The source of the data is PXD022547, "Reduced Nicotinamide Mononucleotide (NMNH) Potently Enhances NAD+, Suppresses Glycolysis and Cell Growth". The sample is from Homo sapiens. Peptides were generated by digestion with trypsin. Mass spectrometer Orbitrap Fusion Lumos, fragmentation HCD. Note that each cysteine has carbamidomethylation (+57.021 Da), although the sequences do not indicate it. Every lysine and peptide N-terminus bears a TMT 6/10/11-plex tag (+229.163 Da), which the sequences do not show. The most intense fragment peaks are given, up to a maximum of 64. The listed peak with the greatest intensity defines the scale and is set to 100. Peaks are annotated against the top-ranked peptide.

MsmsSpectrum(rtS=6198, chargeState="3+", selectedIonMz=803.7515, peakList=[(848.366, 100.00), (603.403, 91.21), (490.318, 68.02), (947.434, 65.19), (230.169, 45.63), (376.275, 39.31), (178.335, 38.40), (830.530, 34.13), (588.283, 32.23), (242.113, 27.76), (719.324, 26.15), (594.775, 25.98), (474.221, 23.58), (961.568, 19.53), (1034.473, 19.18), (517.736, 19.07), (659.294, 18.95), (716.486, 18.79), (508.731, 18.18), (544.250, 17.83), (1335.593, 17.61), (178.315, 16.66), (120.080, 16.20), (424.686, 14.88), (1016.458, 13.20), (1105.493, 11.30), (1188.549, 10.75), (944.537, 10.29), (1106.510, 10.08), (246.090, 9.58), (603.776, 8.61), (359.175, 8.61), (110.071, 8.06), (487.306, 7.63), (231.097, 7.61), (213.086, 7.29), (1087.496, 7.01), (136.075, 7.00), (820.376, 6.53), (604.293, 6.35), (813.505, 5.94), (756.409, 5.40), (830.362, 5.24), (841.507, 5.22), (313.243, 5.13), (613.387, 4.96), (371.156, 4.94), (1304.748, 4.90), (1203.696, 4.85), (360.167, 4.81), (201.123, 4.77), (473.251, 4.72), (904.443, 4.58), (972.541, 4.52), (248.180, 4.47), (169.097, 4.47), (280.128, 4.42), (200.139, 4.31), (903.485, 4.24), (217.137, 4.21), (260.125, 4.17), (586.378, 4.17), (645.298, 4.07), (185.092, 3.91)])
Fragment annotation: [(213.086, "internal TE-H2O"), (230.169, "tag ion"), (231.097, "internal TE"), (242.113, "internal SAT-H2O"), (246.090, "internal MN"), (260.125, "internal SAT"), (359.175, "internal LMN"), (376.275, "y1+"), (473.251, "b3+"), (490.318, "y2+"), (586.378, "y3-NH3+"), (588.283, "b4+"), (603.403, "y3+"), (716.486, "y4+"), (719.324, "b5+"), (813.505, "y5-NH3+"), (820.376, "a6+"), (830.362, "b6-H2O+"), (830.530, "y5+"), (848.366, "b6+"), (944.537, "y6-NH3+"), (947.434, "b7+"), (961.568, "y6+"), (1016.458, "b8-H2O+"), (1034.473, "b8+"), (1087.496, "b9-H2O+"), (1105.493, "b9+"), (1188.549, "b10-H2O+"), (1203.696, "y8+"), (1304.748, "y9+"), (1335.593, "b11+")]
Match: AGDDMEVSATELMNILNK (firm, 99%)
Formula: C96[13C]8H175N23[15N]2O35S2
Monoisotopic mass: 2408.2333 Da
Mass error: -0.3 ppm
Intensity explained: 69%
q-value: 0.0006
Measured neutral mass: 2408.233 Da
Peptide ends: one end was not made by the enzyme
Residues the ladder does not order: A1-D3